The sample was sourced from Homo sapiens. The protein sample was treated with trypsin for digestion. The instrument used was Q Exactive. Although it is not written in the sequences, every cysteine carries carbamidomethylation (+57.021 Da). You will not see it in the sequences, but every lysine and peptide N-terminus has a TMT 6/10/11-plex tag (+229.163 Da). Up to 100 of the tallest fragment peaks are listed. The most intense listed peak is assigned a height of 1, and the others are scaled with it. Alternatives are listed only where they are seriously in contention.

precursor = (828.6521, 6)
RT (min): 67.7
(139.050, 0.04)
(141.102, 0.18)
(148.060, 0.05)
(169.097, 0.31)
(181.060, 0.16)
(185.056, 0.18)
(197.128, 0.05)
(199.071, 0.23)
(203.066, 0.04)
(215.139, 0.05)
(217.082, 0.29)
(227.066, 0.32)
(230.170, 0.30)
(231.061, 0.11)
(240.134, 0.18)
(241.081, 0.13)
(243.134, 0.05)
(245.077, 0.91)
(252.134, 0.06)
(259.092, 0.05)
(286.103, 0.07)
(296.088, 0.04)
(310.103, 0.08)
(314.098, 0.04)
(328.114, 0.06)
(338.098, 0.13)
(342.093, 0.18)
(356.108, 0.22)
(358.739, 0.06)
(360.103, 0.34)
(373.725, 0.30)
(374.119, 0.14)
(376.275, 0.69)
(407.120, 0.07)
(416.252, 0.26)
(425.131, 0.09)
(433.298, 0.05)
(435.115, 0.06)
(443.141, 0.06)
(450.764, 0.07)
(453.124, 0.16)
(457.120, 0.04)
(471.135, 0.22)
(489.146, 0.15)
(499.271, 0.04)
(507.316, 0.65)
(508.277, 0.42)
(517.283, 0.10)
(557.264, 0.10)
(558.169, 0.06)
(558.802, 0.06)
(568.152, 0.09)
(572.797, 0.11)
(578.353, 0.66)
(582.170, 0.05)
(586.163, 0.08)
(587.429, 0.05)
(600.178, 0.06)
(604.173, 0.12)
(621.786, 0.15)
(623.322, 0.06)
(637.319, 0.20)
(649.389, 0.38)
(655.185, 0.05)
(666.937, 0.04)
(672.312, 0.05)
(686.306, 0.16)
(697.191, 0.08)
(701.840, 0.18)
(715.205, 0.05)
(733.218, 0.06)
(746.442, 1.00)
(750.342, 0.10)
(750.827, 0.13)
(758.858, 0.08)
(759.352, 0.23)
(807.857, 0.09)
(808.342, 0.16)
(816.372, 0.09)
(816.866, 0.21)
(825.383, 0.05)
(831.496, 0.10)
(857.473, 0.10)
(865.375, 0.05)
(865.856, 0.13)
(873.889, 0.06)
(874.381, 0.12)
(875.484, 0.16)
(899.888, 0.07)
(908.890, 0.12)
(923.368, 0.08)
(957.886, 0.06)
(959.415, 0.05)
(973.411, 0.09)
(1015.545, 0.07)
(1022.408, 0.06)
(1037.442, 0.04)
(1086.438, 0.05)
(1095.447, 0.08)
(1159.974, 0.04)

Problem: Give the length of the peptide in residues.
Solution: The peptide has 35 residues.

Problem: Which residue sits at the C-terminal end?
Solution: K (lysine).

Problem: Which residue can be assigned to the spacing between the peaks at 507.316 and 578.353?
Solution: They sit 71.037 apart, and that matches alanine (A) (residue mass 71.037).

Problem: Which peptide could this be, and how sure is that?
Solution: KEDS(ph)DEEEDDDS(ph)EEDEEDDEDEDEDEDEIEPAAMK - 99%

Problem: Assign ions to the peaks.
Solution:
376.275,y1
507.316,y2
578.353,y3
649.389,y4
746.442,y5
373.725,y5²⁺
875.484,y6
587.429,b1
358.739,b2²⁺
831.496,b3
416.252,b3²⁺
557.264,b5²⁺
621.786,b6²⁺
686.306,b7²⁺
750.827,b8²⁺
808.342,b9²⁺
865.856,b10²⁺
923.368,b11²⁺
857.473,y6-H2O
450.764,b4-H3PO4²⁺
1015.545,b5-H3PO4
508.277,b5-H3PO4²⁺
572.797,b6-H3PO4²⁺
637.319,b7-H3PO4²⁺
701.840,b8-H3PO4²⁺
759.352,b9-H3PO4²⁺
816.866,b10-H3PO4²⁺
874.381,b11-H3PO4²⁺
957.886,b12-H3PO4²⁺
1022.408,b13-H3PO4²⁺
141.102,PA-CO internal
169.097,PA internal
203.066,DD-CO internal
215.139,EI-CO internal
217.082,ED-CO internal
227.066,ED-H2O internal
231.061,DD internal
240.134,PAA internal
241.081,EE-H2O internal
243.134,EI internal
245.077,ED internal
259.092,EE internal
342.093,EDD-H2O internal
356.108,DEE-H2O internal
360.103,EDD internal
374.119,DEE internal
489.146,EEDD internal
230.170,whole tag

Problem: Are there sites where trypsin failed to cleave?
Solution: The sequence shows 1: after K1.

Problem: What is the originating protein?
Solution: Nucleolin (NCL, P19338), residues 142 to 176.

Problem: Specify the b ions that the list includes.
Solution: b1, b2, b3, b5, b6, b7, b8, b9, b10 and b11.